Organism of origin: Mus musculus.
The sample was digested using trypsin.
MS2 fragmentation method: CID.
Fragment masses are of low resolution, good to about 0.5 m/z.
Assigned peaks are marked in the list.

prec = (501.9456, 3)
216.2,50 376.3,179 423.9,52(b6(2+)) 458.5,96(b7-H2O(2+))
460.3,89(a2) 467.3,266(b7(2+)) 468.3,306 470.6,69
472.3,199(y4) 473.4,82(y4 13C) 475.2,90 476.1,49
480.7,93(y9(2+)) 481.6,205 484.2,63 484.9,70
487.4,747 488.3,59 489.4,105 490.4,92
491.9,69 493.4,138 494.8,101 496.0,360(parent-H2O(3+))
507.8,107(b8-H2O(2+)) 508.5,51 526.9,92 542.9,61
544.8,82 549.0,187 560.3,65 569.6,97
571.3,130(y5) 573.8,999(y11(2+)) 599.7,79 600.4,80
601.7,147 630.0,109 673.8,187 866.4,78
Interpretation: [TMT6plex]-EEGSTLSVPTVR [strong, 90%]
PTMs: a TMT 6/10/11-plex tag on the N-terminus
Elemental formula: C61[13C]4H111N16[15N]O23
Mass error: +0.4 ppm
Share of listed intensity explained: 40%
Bond coverage: 5 of 11
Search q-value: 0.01
Taxon: Mus musculus